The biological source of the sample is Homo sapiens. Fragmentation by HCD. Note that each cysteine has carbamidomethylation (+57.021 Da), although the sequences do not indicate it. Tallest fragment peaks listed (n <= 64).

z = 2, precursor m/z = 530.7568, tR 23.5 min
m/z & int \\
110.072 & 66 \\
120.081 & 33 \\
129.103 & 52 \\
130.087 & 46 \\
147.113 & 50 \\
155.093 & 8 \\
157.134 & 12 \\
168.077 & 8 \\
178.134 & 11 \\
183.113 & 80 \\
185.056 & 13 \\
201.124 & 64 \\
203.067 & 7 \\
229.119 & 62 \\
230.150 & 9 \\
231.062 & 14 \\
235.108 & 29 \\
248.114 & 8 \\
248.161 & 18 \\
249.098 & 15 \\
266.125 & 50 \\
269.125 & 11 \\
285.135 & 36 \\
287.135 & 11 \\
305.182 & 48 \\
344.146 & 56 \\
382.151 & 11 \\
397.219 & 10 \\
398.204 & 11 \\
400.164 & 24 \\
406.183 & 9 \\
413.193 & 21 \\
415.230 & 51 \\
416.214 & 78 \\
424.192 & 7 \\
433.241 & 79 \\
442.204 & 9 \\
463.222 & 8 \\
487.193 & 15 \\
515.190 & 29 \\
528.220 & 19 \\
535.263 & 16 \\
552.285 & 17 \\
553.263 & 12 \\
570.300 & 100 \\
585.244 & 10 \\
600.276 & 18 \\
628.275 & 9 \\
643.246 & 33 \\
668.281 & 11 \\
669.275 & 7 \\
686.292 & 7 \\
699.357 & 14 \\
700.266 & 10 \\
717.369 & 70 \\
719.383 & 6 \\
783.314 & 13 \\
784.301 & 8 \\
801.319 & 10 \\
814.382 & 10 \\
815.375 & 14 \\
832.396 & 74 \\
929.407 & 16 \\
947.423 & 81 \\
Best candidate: IDDFHQGTK [very high, 99%]
Error: +0.5 ppm | Protein match: Dihydropyrimidinase (DPYS, Q14117) | Residues: 80-88 | Protein's organism: Homo sapiens | Residues the ladder does not order: none
Annotated peaks:
147.113,y1 +K
248.161,y2 +T
305.182,y3 +G
433.241,y4 +Q
570.300,y5 +H
717.369,y6 +F
832.396,y7 +D
947.423,y8 +D
229.119,b2 +ID
344.146,b3 +D
628.275,b5 +FH
129.103,y1-H2O
130.087,y1-NH3
230.150,y2-H2O
415.230,y4-H2O
416.214,y4-NH3
552.285,y5-H2O
699.357,y6-H2O
814.382,y7-H2O
815.375,y7-NH3
929.407,y8-H2O
201.124,a2
600.276,a5
203.067,internal-DD-CO
231.062,internal-DD
266.125,internal-HQ
269.125,internal-QGT-H2O
285.135,internal-FH
287.135,internal-QGT
400.164,internal-DFH
413.193,internal-FHQ
424.192,internal-HQGT
515.190,internal-DDFH
528.220,internal-DFHQ
110.072,H immonium
120.081,F immonium